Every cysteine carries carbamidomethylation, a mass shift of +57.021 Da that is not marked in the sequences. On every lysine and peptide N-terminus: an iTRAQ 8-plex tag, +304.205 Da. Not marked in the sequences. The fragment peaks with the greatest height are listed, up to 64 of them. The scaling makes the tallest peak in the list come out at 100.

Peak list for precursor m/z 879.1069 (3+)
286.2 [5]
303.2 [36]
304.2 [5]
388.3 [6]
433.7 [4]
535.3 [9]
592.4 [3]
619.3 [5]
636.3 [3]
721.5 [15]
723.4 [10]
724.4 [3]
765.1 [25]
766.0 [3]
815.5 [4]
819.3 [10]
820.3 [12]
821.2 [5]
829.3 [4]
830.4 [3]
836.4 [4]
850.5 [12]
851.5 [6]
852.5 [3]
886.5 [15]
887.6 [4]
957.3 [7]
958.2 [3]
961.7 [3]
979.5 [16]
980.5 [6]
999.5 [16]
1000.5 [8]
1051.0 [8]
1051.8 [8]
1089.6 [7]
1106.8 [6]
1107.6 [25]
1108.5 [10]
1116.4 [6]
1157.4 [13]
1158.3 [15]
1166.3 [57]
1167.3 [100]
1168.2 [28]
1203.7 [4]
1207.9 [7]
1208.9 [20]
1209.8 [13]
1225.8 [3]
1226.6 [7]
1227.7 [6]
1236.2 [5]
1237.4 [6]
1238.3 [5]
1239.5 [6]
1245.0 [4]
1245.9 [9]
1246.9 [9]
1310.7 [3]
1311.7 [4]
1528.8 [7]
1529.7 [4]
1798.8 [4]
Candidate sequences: {"TEGEEEQPKLYSW(diox)DQR": "probable, 90%"}
Modified residues: dioxidation on W13; Elemental formula: C100[13C]14H175N29[15N]2O40; Theoretical neutral mass: 2634.3023 Da; Intensity explained: 59%; Bonds covered: 11 of 15; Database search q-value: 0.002; Neutral mass: 2634.299 Da
Assigned peaks:
286.2 [5] "y2-NH3"
303.2 [36] "y2"
304.2 [5] "?"
388.3 [6] "?"
433.7 [4] "?"
535.3 [9] "b2"
592.4 [3] "b3"
619.3 [5] "y4-NH3"
636.3 [3] "y4"
721.5 [15] "b4"
723.4 [10] "y5"
724.4 [3] "y5 M+1"
765.1 [25] "y9^2"
766.0 [3] "?"
815.5 [4] "?"
819.3 [10] "b9^2"
820.3 [12] "y10-H2O^2 or y10-NH3^2"
821.2 [5] "?"
829.3 [4] "y10^2"
830.4 [3] "?"
836.4 [4] "?"
850.5 [12] "b5"
851.5 [6] "b5 M+1"
852.5 [3] "?"
886.5 [15] "y6"
887.6 [4] "y6 M+1"
957.3 [7] "b11^2"
958.2 [3] "?"
961.7 [3] "?"
979.5 [16] "b6"
980.5 [6] "b6 M+1"
999.5 [16] "y7"
1000.5 [8] "?"
1051.0 [8] "y14^2"
1051.8 [8] "?"
1089.6 [7] "b7-H2O"
1106.8 [6] "y15-H2O^2"
1107.6 [25] "b7"
1108.5 [10] "b7 M+1"
1116.4 [6] "?"
1157.4 [13] "?"
1158.3 [15] "b14-H2O^2"
1166.3 [57] "?"
1167.3 [100] "b14^2"
1168.2 [28] "?"
1203.7 [4] "?"
1207.9 [7] "?"
1208.9 [20] "?"
1209.8 [13] "?"
1225.8 [3] "?"
1226.6 [7] "?"
1227.7 [6] "?"
1236.2 [5] "?"
1237.4 [6] "?"
1238.3 [5] "?"
1239.5 [6] "?"
1245.0 [4] "?"
1245.9 [9] "?"
1246.9 [9] "?"
1310.7 [3] "?"
1311.7 [4] "?"
1528.8 [7] "y9"
1529.7 [4] "y9 M+1"
1798.8 [4] "?"

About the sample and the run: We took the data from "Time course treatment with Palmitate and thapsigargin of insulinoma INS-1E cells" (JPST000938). Sample source (organism): Rattus rattus. Conditions of this sample: material: INS-1E insulinoma cells; strain: INS-1E. Protein digestion was performed with trypsin. How were the spectra acquired? On LTQ Orbitrap Velos, using CID. Expect fragment mass errors of up to 0.5 m/z.